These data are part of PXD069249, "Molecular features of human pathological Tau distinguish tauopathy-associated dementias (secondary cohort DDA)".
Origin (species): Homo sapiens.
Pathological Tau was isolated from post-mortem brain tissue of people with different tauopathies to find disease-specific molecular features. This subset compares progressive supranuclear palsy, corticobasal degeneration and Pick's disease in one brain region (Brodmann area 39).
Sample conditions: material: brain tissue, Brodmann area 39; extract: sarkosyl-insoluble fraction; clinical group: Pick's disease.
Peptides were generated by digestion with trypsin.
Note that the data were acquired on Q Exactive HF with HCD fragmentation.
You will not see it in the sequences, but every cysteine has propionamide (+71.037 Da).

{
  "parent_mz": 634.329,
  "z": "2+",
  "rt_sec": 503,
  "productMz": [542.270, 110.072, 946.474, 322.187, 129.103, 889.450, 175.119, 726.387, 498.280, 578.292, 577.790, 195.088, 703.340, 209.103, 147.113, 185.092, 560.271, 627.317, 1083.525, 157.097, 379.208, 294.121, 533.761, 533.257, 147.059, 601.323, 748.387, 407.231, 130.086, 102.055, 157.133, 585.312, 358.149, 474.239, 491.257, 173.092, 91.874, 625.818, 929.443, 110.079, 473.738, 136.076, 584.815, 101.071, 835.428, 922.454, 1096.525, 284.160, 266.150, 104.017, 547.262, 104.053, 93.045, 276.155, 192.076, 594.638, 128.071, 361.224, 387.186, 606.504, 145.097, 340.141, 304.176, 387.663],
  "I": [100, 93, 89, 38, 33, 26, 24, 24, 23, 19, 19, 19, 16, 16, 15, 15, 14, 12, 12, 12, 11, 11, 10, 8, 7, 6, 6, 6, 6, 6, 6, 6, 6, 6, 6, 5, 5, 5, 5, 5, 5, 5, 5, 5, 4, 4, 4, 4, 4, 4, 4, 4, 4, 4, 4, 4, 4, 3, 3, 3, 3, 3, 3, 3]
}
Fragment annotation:
y1 +R: 175.119
y3 +SV: 361.224
y4 +H: 498.280
y5 +E: 627.317
y6 +V: 726.387
y7 +Y: 889.450
y8 +G: 946.474
y8 2+: 473.738
y9 +H: 1083.525
y10 2+ +A: 577.790
b3 +IAH: 322.187
b4 +G: 379.208
b5 +Y: 542.270
y8-NH3: 929.443
y9-H2O 2+: 533.257
y9-NH3 2+: 533.761
b3-H2O: 304.176
a2: 157.133
precursor-NH3 2+: 625.818
int HG: 195.088
int AH: 209.103
int HGY: 358.149
imm E: 102.055
imm H: 110.072
imm Y: 136.076
y8 2+ 13C: 474.239
y10 2+ 13C: 578.292
What it could be:
1. IAHGYVEHSVR [0.99]
Modified residues: none
Theoretical neutral mass: 1266.6469 Da
Source protein: Haptoglobin (HP, P00738)
Species: Homo sapiens
Termini: one end was not made by the enzyme
Order not shown by the fragments: S9-V10